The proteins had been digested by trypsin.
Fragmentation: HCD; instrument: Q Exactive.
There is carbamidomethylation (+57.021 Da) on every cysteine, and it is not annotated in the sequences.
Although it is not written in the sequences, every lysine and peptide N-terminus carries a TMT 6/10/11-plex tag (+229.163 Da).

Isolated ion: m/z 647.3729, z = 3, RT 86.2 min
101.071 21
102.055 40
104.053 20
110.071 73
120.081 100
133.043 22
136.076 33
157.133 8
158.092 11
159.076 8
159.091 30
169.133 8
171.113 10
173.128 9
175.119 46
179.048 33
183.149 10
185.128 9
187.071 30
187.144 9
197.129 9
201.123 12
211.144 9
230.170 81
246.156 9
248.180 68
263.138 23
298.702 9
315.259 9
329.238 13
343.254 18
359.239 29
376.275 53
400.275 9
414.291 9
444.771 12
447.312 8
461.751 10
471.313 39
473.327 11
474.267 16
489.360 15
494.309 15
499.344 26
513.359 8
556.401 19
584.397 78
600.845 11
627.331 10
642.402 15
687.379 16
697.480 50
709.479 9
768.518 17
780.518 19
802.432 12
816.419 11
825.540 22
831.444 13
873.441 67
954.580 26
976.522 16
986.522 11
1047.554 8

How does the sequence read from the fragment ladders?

Charge 3+ and m/z 647.3729 put the neutral mass of the precursor at 1939.097 Da.

y ions: C-terminus first, starting mass water plus a proton (19.018):
y1 175.119: +156.101 = R
y2 246.156: +71.037 = A
y3 359.239: +113.083 = L/I
y4 474.267: +115.028 = D
y6 687.379: +213.112 = a mass that would fit G + R, or N + V
y7 816.419: +129.040 = E
y8 873.441: +57.022 = G
y9 986.522: +113.081 = L/I
What remains between the final y ion and the whole peptide (MH+)? 953.58 = a gap, not read here

b series from the N-terminal end, starting value H+ (1.007):
b1 343.254: +342.247 = L/I with the terminal +229.16
b2 414.291: +71.037 = A
b3 471.313: +57.022 = G
b4 584.397: +113.084 = L/I
b5 697.480: +113.083 = L/I
b6 768.518: +71.038 = A
b7 825.540: +57.022 = G
b8 954.580: +129.040 = E

Reading, N- to C-terminus: LAGLLAGELGE{213.112}DLAR (unresolved stretches are given as masses). Leu and Ile weigh the same, so both are written L.

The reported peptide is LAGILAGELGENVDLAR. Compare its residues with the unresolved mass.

NV weighs 213.111, for the gap of 213.112.
Calculated mass 1939.094 Da; observed 1939.097 Da.

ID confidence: secure, 99%
Matched peaks: 230.170 whole tag | 584.397 b4 | 873.441 y8 | 697.480 b5 | 175.119 y1 | 102.055 imm. E | 471.313 b3 | 359.239 y3 | 954.580 b8 | 825.540 b7 | 556.401 a4 | 343.254 b1 | 768.518 b6 | 474.267 y4 | 687.379 y6 | 158.092 y1-NH3 | 986.522 y9 | 816.419 y7 | 414.291 b2 | 315.259 a1 | 246.156 y2
Likely co-fragmented peptide: VAVPLAIAGGQIAVFER [z=3] - 400.275 b2 | 499.344 b3 | 709.479 b5 | 780.518 b6 | 976.522 y9 | 1047.554 y10